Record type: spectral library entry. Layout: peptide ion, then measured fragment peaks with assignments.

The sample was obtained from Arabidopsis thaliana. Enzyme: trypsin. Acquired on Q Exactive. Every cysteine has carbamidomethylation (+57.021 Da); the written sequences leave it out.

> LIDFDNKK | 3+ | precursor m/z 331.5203
- 120.082/1.00 "F immonium"
- 129.103/0.67 "y1-18"
- 130.088/0.31 "y1-17"
- 136.076/0.06
- 143.118/0.04
- 147.114/0.59 "y1"
- 157.134/0.26
- 174.993/0.05
- 175.119/0.14
- 176.990/0.16
- 183.113/0.13
- 185.093/0.19
- 185.130/0.07
- 187.145/0.05
- 198.126/0.05
- 199.181/0.43 "a2"
- 201.125/0.19 "internal ID-28"
- 209.093/0.05
- 216.136/0.07
- 218.151/0.08
- 226.120/0.18
- 229.120/0.07 "internal ID"
- 234.146/0.43
- 235.109/0.62 "internal DF-28"
- 243.146/0.07 "internal NK"
- 260.197/0.05
- 263.104/0.15 "internal DF"
- 274.781/0.04
- 275.209/0.18 "y2"
- 313.188/0.05
- 315.167/0.07
- 322.189/0.05
- 323.136/0.08
- 326.178/0.13 "y5^2"
- 341.149/0.10
- 383.690/0.05 "y6^2"
- 389.254/0.24 "y3"
- 403.148/0.04
- 470.215/0.04
- 487.256/0.05 "y4-17"
- 504.281/0.47 "y4"
- 634.321/0.04 "y5-17"
- 651.351/0.31 "y5"
- 652.345/0.14
- 749.354/0.06 "y6-17"
- 766.380/0.37 "y6"
Confidence in the match: confident, 99%